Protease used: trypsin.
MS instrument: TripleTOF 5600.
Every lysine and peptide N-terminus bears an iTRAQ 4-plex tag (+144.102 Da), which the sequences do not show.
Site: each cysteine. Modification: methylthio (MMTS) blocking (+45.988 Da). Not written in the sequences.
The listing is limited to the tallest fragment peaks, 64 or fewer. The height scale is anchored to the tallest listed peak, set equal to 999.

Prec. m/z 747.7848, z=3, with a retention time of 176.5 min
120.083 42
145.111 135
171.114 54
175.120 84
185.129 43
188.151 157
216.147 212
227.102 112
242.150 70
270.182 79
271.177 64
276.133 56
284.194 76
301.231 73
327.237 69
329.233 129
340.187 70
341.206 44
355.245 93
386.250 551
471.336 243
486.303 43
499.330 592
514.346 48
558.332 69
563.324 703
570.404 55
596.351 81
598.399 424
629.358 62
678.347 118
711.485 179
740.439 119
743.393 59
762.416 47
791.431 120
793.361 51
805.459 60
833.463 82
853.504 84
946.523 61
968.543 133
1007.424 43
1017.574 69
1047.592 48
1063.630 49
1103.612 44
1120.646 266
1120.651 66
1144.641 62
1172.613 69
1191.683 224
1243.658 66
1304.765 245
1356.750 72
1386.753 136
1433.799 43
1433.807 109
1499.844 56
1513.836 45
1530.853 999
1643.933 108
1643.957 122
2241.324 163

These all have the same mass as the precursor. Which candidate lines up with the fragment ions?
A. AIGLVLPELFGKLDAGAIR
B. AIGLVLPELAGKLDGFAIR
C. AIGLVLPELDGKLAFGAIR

B. The b and y ions that match come to 13 for A, 18 for B and 14 for C.

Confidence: almost certain
Assigned peaks:
y13: 1530.853
y5: 563.324
b4: 499.330
b3: 386.250
b5: 598.399
y11: 1304.765
a4: 471.336
y10: 1191.683
b1: 216.147
b6: 711.485
precursor: 2241.324
a1: 188.151
b2: 329.233
y14: 1643.957
y7: 791.431
int(PELAGK): 740.439
y6: 678.347
int(PE): 227.102
y12: 1433.807
y1: 175.120
y10++: 596.351
int(IGL): 284.194
a2: 301.231
int(LAG): 242.150
int(GKLD): 558.332
y9: 1120.651
y2-NH3: 271.177
int(GFA): 276.133
a5: 570.404
y8: 1063.630
int(LAGK): 514.346
y13-NH3: 1513.836
y9-NH3: 1103.612
int(LA): 185.129
imm(F): 120.083